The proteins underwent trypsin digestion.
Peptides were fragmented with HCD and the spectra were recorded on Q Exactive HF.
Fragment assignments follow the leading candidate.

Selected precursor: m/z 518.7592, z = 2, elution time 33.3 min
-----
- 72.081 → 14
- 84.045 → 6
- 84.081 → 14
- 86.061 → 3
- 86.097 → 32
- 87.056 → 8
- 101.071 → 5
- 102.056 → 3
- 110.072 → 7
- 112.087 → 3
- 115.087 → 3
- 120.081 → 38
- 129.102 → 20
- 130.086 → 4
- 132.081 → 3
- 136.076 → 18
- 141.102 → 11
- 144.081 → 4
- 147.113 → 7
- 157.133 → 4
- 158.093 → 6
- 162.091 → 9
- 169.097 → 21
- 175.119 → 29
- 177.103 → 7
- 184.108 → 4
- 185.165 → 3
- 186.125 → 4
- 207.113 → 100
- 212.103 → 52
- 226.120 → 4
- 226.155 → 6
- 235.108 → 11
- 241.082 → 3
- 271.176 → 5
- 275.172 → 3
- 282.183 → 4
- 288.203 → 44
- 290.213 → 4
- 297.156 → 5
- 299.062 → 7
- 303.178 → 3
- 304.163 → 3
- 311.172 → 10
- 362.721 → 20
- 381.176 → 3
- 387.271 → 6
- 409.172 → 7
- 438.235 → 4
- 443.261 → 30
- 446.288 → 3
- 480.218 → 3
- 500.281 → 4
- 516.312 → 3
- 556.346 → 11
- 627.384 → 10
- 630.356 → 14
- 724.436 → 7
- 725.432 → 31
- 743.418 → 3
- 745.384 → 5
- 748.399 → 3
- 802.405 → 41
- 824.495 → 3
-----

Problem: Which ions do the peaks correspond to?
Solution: 72.081 [V immonium], 84.045 [E-H2O immonium], 86.097 [L/I immonium], 87.056 [N immonium], 102.056 [E immonium], 112.087 [R-NH3 immonium], 120.081 [F immonium], 158.093 [y1-NH3], 175.119 [y1], 207.113 [a2], 235.108 [b2], 271.176 [y2-NH3], 288.203 [y2], 387.271 [y3], 516.312 [y4], 630.356 [y5], 745.384 [y6], 802.405 [y7]

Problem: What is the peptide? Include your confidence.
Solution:
#1 SFGDNEVLR: 99%